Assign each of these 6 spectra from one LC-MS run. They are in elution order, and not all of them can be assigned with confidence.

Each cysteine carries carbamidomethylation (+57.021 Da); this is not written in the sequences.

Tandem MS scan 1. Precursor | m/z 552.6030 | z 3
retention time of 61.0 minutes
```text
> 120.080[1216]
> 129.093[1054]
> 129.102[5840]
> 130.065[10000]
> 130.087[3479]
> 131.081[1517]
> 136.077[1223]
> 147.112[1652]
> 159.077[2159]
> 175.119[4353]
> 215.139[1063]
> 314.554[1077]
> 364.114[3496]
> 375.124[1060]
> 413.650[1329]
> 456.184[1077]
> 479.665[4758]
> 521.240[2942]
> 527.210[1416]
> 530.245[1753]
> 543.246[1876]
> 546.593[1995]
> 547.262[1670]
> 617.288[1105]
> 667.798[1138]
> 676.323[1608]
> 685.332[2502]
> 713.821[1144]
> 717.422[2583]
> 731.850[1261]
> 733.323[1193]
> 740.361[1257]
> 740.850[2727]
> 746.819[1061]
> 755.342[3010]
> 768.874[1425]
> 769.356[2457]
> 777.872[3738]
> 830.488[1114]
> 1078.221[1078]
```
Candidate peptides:
1. TGQSADEVLNTLNKK plus a calcium ion in place of two protons (+37.947 Da), site not determined, probability 40%
Fragment ions: 129.10 y1-18; 130.09 y1-17; 131.08 a2; 147.11 y1; 159.08 b2; 546.59 prec-18^3+; 676.32 y12-18^2+; 685.33 y12^2+; 717.42 y6; 740.36 y13-18^2+; 740.85 y13-17^2+; 755.34 b14^2+; 768.87 y14-18^2+; 769.36 y14-17^2+; 777.87 y14^2+

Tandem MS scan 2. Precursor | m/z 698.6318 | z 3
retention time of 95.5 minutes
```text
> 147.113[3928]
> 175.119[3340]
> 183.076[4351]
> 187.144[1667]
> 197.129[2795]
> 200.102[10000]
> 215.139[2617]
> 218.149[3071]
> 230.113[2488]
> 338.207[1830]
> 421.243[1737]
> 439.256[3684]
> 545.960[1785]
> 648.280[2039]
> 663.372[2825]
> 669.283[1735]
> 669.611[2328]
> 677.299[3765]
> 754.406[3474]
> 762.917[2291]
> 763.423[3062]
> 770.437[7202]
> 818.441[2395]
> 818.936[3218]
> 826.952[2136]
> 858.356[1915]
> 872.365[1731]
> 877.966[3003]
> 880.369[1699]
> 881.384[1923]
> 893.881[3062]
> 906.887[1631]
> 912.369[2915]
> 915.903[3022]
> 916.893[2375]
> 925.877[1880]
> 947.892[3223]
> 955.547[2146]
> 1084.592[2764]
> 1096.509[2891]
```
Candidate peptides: unknown

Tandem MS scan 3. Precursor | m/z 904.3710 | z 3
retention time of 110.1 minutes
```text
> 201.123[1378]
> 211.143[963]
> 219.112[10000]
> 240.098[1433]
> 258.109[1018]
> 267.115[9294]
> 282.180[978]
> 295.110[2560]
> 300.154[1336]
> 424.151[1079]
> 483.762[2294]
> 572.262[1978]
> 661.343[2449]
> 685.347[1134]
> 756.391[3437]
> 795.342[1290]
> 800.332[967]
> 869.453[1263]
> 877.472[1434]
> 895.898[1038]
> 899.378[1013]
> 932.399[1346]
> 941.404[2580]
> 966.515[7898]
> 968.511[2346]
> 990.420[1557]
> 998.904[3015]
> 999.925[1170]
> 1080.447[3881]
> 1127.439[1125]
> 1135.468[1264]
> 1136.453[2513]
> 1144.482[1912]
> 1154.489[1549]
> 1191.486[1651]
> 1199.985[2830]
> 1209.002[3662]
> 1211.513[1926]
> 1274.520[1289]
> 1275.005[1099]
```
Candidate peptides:
1. YMEQYDYEQLVFCQDEQSGLK plus a calcium ion in place of two protons (+37.947 Da), site not determined, probability 40%
Fragment ions: 240.10 internal-EQ-18; 258.11 internal-EQ; 267.12 a2; 295.11 b2; 424.15 b3; 661.34 y6; 932.40 y15-18^2+; 941.40 y15^2+; 990.42 y16-17^2+; 998.90 y16^2+; 1080.45 y17^2+; 1135.47 y18-18^2+; 1144.48 y18^2+; 1199.99 y19-18^2+; 1209.00 y19^2+; 1211.51 y10; 1274.52 y20^2+

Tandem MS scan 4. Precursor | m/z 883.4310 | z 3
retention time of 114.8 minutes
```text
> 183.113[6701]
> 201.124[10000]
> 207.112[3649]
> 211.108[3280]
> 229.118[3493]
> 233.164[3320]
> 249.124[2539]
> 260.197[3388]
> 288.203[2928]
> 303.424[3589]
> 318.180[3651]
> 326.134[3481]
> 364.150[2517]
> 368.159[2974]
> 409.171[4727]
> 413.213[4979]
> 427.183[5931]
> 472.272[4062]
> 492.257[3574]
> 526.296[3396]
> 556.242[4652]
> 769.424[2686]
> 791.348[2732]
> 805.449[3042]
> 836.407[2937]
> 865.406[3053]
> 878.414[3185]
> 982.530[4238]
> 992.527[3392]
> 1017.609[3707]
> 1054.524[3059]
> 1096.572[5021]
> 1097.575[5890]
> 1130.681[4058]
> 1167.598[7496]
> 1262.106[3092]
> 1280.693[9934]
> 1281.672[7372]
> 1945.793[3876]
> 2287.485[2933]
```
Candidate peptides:
1. EVDTFIDDM(+15.99)ANVLANGLNTALHEK at M+2, probability 90%
Fragment ions: 201.12 a2; 207.11 y3^2+; 211.11 b2-18; 229.12 b2; 326.13 b3-18; 364.15 internal-DTF; 413.21 y3; 427.18 b4-18; 526.30 y4; 982.53 y9; 1096.57 y10; 1097.58 y10 M+1; 1167.60 y11; 1280.69 y12

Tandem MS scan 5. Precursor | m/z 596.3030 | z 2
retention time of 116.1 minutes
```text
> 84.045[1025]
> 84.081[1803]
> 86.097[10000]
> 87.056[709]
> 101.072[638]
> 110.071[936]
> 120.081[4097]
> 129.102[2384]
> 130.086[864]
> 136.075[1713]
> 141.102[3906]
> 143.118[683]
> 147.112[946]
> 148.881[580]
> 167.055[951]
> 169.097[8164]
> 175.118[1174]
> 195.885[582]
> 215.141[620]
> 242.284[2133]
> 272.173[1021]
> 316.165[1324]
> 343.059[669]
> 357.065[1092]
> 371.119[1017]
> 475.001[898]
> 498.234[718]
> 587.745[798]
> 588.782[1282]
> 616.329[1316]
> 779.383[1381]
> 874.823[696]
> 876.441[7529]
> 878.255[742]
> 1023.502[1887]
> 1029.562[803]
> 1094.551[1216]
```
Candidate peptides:
1. PAFPYFFFR, probability 99%
Fragment ions: 120.08 imm. F; 136.08 imm. Y; 141.10 a2; 169.10 b2; 175.12 y1; 316.17 b3; 616.33 y4; 779.38 y5; 876.44 y6; 1023.50 y7; 1094.55 y8

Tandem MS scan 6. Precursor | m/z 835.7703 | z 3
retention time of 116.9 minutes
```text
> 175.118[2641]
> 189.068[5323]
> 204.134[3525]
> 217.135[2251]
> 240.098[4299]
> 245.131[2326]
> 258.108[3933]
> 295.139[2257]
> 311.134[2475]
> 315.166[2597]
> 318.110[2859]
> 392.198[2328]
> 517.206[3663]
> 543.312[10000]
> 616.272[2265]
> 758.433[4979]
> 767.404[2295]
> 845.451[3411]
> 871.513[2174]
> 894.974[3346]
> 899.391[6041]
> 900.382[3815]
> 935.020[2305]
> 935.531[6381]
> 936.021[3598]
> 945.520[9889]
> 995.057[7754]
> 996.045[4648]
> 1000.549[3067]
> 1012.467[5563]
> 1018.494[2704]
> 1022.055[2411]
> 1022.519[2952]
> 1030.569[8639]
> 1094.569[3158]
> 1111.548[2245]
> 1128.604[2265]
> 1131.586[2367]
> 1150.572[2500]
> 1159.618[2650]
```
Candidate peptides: no peptide assigned

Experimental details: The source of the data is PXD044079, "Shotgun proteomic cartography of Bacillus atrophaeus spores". Sampled organism(s): Bacillus atrophaeus ATCC 9372. The sample: strain: ATCC 9372; material: spores; extract: SDS-PAGE single band, trypsin digest. The proteins underwent trypsin digestion. Tandem mass spectra were obtained on Q Exactive HF.